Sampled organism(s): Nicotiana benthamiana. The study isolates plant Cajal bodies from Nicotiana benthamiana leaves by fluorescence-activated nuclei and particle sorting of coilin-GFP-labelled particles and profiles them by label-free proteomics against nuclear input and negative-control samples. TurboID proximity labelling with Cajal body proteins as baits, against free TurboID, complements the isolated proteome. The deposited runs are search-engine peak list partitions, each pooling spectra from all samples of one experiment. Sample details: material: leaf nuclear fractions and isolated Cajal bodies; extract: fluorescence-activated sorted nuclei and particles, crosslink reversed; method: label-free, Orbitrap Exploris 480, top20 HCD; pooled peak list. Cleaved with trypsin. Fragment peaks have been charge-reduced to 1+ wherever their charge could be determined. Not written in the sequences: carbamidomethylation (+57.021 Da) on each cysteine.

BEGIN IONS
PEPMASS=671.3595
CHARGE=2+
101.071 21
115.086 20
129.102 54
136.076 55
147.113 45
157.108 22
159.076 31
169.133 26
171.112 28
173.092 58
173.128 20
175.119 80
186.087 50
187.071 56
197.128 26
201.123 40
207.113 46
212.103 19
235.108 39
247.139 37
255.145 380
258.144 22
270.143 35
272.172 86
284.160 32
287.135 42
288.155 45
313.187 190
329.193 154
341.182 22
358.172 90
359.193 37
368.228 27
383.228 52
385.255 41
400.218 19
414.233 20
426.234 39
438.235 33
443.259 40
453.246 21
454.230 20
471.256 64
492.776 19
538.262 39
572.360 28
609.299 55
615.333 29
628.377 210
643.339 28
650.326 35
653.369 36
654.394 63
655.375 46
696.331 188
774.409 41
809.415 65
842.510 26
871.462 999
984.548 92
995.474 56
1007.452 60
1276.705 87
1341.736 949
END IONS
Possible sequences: {"ATGQLPGGEVAVSR": "probable"}
PTMs: none
Precursor mass error: -0.3 ppm
Order not shown by the fragments: A1-T2, G3-Q4, G8-S13
Matched peaks:
imm Q 101.071
y1-H2O 157.108
b2 173.092
y1 175.119
b3-H2O 212.103
int. AVS 258.144
int. TGQ 287.135
b4 358.172
y7^2 359.193
int. TGQL 400.218
a5 443.259
b5-H2O 453.246
b5-NH3 454.230
b5 471.256
y10^2 492.776
y6-NH3 643.339
y8 774.409
y9 871.462
y10 984.548